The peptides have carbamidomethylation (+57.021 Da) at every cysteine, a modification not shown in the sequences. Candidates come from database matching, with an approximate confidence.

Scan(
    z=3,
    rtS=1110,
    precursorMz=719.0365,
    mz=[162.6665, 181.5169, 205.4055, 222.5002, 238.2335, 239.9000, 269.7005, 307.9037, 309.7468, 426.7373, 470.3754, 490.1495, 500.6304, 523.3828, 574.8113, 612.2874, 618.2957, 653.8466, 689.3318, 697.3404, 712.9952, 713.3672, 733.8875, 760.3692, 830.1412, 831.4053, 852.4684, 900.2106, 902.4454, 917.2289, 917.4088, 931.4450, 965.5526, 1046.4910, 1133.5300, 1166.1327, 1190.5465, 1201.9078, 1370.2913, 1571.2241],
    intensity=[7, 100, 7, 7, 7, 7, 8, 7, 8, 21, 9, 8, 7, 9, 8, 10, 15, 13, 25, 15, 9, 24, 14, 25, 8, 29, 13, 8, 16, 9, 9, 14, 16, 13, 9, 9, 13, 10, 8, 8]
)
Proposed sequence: QRPVTAAAGIGSGSAAAANGGASGR (confidence 0.90)
Modifications: none; Chemical formula: C86H147N33O32; Monoisotopic mass: 2154.0890 Da; Precursor error: -0.6 ppm; Backbone bonds with an ion: 9 of 24; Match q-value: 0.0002; Protein: Uncharacterized protein (CHLRE_01g022750v5, A0A2K3E663); Residues: 2129-2153; Taxon: Chlamydomonas reinhardtii; Measured neutral mass: 2154.088 Da; Order taken from the database: Q1-G9, G13-S14, N19-R25
Peak labels: b(9)(2+) 426.74, b(13)-H2O(2+) 574.81, y(7) 618.30, b(15)-H2O(2+) 653.85, y(8) 689.33, precursor-NH3(3+) 713.37, b(17)(2+) 733.89, y(9) 760.37, y(10) 831.41, b(9) 852.47, y(11) 902.45, b(10) 965.55, y(13) 1046.49, y(14) 1133.53, y(15) 1190.55

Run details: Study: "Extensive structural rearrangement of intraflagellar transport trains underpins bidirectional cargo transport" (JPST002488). The sample derives from Chlamydomonas reinhardtii. Experimental condition: strain: CC-4422 (dhc1b-3, mt+); genotype: dhc1b-3 temperature-sensitive dynein-2 heavy chain mutant; material: cilia; treatment: 34 °C for 10 hours, in situ DSSO cross-linking; medium: Tris-acetate-phosphate (TAP); extract: DSSO cross-linked peptides, size exclusion chromatography fraction; fraction: SEC C4. Proteins were digested with trypsin. Tandem mass spectra were obtained on Orbitrap Eclipse.